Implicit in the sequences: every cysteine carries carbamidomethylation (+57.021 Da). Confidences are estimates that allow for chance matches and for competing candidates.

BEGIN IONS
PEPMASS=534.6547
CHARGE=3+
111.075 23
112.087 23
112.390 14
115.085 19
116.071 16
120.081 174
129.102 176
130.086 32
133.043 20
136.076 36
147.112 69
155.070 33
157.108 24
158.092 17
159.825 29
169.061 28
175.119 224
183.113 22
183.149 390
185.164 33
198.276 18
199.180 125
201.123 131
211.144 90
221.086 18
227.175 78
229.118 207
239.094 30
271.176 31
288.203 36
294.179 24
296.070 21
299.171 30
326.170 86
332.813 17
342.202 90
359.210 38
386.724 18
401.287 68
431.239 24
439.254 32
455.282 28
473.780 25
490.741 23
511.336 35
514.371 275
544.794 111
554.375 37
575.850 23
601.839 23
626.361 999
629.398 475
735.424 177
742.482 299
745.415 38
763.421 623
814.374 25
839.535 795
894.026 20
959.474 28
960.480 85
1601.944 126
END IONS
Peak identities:
m/z 175.119: y1 +R
m/z 288.203: y2 +L
m/z 401.287: y3 +L
m/z 514.371: y4 +L
m/z 629.398: y5 +D
m/z 742.482: y6 +I
m/z 839.535: y7 +P
m/z 511.336: b5
m/z 626.361: b6 +D
m/z 763.421: b7 +H
m/z 544.794: b10^2 +PID
m/z 157.108: y1-H2O
m/z 158.092: y1-NH3
m/z 271.176: y2-NH3
m/z 745.415: b7-H2O
m/z 735.424: a7
m/z 1601.944: precursor
m/z 183.149: PI-CO internal
m/z 199.180: LL-CO internal
m/z 201.123: ID-CO internal
m/z 211.144: PI internal
m/z 227.175: LL internal
m/z 229.118: ID internal
m/z 326.170: PID internal
m/z 342.202: IDL internal
m/z 439.254: PIDL internal
m/z 112.087: immonium R-NH3
Best candidate: RLLAGDHPIDLLLR - very strong
PTMs: none | Formula: C72H124N22O19 | Monoisotopic mass: 1600.9413 Da | Error: +0.6 ppm | Intensity explained: 81% | Bonds covered: 9 of 13 | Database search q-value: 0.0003 | Protein: SPARC-like protein 1 (SPARCL1, Q14515) | Residues: 566-579 | Protein's organism: Homo sapiens | Precursor neutral mass: 1600.942 Da | Order not shown by the fragments: R1-G5

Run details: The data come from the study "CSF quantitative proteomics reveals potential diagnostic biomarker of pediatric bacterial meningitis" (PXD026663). The sample is from Homo sapiens. Recorded for this sample: material: cerebrospinal fluid. Digested with trypsin. Run on Q Exactive. Fragment peaks have been charge-reduced to 1+ wherever their charge could be determined.